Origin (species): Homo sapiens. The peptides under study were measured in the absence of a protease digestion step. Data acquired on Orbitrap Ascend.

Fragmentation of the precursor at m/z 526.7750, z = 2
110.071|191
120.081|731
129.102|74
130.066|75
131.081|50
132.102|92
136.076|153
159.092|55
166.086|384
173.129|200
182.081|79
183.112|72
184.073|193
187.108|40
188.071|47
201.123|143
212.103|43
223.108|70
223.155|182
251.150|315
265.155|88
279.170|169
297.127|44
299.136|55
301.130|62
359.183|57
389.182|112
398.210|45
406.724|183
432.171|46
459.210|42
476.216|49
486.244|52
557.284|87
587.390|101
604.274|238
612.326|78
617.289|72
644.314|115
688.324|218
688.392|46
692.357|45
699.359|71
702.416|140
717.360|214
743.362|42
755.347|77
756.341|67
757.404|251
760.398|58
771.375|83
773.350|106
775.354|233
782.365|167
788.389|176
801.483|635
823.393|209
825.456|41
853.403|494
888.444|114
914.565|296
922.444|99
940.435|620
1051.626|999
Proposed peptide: PYQSQIAVF (confidence 0.99)
Elemental formula: C50H73N11O14
Calculated monoisotopic mass: 1051.5338 Da
Matched intensity: 22%
Residues the ladder does not order: P1-Q3
Identified fragments: 166.086: y1, 265.155: y2, 389.182: b3, 476.216: b4, 604.274: b5, 717.360: b6, 788.389: b7, 771.375: b7-NH3, 760.398: a7, 120.081: Imm-F, 136.076: Imm-Y
Further peaks fit a co-eluting peptide: ISAGKNWMF (2+, m/z 527.26): 201.123: b2, 297.127: y2, 757.404: b7, 782.365: y6, 853.403: y7, 888.444: b8, 940.435: y8